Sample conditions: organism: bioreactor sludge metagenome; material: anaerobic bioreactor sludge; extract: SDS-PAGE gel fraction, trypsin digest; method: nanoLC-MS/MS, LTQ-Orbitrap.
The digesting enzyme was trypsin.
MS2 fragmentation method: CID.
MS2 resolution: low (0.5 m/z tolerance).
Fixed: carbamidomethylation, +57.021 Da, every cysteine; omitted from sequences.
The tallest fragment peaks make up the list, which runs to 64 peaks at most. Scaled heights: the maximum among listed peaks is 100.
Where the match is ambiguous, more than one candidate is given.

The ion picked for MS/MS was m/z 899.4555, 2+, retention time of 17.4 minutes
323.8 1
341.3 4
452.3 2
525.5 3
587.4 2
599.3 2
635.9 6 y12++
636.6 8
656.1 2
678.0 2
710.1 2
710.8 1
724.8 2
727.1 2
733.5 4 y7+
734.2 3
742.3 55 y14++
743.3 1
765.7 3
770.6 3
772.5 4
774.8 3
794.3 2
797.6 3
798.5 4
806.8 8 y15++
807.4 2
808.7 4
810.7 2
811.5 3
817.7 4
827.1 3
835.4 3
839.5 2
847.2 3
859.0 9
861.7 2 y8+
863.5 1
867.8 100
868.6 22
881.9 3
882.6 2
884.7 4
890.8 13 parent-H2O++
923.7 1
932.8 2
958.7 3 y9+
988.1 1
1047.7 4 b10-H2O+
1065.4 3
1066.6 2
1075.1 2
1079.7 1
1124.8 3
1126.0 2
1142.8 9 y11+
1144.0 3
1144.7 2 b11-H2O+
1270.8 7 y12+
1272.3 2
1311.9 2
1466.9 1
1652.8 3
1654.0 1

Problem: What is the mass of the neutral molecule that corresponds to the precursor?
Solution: 1796.896 Da [(m/z − 1.00728) × 2].

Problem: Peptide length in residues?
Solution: A total of 17 residues.

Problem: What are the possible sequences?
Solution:
1) SVEPDKPSPQPM(+15.99)GTAIK | 0.98